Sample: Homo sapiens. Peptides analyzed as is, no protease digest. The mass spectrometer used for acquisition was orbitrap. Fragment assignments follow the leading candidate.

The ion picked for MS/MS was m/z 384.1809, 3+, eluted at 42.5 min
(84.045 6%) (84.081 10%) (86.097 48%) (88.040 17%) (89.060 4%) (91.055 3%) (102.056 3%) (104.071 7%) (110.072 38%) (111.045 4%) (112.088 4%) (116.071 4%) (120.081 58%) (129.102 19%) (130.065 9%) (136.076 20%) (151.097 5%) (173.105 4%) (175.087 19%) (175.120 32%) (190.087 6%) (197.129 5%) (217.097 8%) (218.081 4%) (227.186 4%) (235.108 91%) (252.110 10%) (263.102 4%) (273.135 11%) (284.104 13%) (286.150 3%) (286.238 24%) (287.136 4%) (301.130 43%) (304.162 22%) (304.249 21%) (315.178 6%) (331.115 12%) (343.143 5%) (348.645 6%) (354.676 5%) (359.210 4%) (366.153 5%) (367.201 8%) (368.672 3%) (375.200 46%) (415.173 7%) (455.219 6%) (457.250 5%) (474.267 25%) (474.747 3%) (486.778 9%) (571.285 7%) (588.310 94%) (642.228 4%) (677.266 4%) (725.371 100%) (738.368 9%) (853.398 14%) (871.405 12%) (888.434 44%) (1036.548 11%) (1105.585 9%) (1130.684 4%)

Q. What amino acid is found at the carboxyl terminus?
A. R, arginine.

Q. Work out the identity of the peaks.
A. 84.045 imm. E-H2O, 88.040 a1, 102.056 imm. E, 110.072 imm. H, 112.088 imm. R-NH3, 120.081 imm. F, 136.076 imm. Y, 175.120 y1, 235.108 a2, 252.110 int(HN), 263.102 b2, 273.135 int(YH-CO), 286.150 y2-H2O, 287.136 y2-NH3, 301.130 int(YH), 304.162 y2, 354.676 y6-NH3++, 375.200 y3, 415.173 int(YHN), 474.267 y4, 571.285 y5-NH3, 588.310 y5, 677.266 b5, 725.371 y6, 871.405 y7-NH3, 888.434 y7

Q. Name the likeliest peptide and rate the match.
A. DFYHNVAER
Certainty: 99%
Runners-up: n/a

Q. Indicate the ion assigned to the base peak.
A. m/z 725.371 is labelled y6, which refers to the last 6 residues (HNVAER), charge 1+.

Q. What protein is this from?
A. Rab5 GDP/GTP exchange factor (RABGEF1, Q9UJ41), residues 184 to 192.

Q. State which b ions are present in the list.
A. b2 and b5.

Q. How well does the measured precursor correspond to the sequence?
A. Error in ppm: +0.5 (calculated m/z 384.1807).